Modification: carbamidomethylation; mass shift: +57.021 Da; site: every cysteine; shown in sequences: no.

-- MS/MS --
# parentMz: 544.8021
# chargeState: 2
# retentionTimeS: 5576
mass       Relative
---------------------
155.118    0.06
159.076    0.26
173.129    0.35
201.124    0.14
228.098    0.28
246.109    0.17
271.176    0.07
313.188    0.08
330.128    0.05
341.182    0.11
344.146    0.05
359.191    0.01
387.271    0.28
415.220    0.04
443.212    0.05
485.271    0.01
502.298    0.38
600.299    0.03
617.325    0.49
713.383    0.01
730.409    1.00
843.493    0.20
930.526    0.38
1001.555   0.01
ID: SASILDDVLR [very strong, 99%]
Modifications: none
Cleavages seen: 7 of 9
Protein: Fibrinogen gamma chain (fgg, A0A1S3RF10)
Position in protein: 105-114
Taxon: Salmo salar
Order taken from the database: V8-R10
Ion assignments: y6 (730.409) | y5 (617.325) | y8 (930.526) | y4 (502.298) | SI-CO internal (173.129) | b3-H2O (228.098) | y3 (387.271) | b2 (159.076) | y7 (843.493) | b3 (246.109) | SI internal (201.124) | b4-H2O (341.182) | y2-NH3 (271.176) | LDD internal (344.146) | DDV internal (330.128) | LDDV internal (443.212) | y5-NH3 (600.299) | y6-NH3 (713.383) | b4 (359.191) | y4-NH3 (485.271) | y9 (1001.555)

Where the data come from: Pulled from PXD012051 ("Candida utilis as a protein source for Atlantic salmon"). organism=Salmo salar. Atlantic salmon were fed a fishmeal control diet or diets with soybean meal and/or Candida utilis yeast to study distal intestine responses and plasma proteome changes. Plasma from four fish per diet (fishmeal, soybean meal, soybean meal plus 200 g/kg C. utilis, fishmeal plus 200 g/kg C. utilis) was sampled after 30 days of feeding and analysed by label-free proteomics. Conditions of this sample: material: blood plasma. Proteolytic enzyme: trypsin. Analysis was carried out on Q Exactive.